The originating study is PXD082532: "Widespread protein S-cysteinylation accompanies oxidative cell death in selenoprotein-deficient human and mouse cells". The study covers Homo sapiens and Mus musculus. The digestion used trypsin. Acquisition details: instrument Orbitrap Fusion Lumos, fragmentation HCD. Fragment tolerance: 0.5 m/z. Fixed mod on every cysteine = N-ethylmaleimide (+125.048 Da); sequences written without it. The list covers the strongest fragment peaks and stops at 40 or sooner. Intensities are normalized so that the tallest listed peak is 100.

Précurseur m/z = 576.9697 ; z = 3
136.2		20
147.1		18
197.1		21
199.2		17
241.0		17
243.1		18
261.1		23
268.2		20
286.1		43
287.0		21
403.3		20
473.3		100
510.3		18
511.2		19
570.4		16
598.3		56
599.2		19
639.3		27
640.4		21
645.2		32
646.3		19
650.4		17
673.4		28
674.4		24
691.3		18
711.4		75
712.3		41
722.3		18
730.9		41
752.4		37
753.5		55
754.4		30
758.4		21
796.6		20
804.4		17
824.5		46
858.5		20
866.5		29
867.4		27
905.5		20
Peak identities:
147.1: y1
199.2: b1
243.1: b4++
473.3: y5
510.3: y10++
598.3: b5
599.2: b5 M+1
645.2: y7
711.4: b6
712.3: b6 M+1
758.4: y8
824.5: b7
905.5: y9
ID: [Acetyl]-RGDINLLM[Oxidation]LGDPGTAK
Probability: 80%
Also possible: none in contention
Neutral mass: 1727.887 Da